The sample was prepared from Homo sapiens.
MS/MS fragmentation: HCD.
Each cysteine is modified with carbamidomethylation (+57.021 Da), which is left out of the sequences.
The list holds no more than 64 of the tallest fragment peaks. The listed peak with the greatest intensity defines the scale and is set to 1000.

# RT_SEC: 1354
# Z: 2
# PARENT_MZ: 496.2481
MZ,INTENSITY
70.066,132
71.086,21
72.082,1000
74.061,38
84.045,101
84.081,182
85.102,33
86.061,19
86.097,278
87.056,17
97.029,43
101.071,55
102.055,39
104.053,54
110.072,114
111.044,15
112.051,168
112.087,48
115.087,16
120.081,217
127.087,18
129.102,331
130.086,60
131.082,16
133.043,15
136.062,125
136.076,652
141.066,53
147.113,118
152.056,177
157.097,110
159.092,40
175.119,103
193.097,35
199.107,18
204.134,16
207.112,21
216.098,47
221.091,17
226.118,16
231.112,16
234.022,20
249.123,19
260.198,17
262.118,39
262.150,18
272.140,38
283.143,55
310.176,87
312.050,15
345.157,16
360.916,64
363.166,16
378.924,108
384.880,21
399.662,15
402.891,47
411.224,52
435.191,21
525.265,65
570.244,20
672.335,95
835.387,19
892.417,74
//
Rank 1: VGYFNTYK - confident, 99%
Modifications: none
Formula: C48H66N10O13
Calculated monoisotopic mass: 990.4811 Da
Error: +0.6 ppm
From protein: Copine-3 (CPNE3, O75131)
Protein positions: 516-523
Organism: Homo sapiens
Measured neutral mass: 990.482 Da
Order not fixed by the main ion series: none
Identified fragments: 72.082 immonium V, 136.076 immonium Y, 129.102 a2, 120.081 immonium F, 84.081 immonium K-NH3, 147.113 y1, 157.097 b2, 672.335 y5, 310.176 y2, 892.417 y7, 525.265 y4, 130.086 y1-NH3, 411.224 y3, 216.098 internal-NT, 262.118 internal-FN, 74.061 immonium T, 193.097 internal-GY-CO, 221.091 internal-GY, 87.056 immonium N, 345.157 internal-FNT-H2O, 363.166 internal-FNT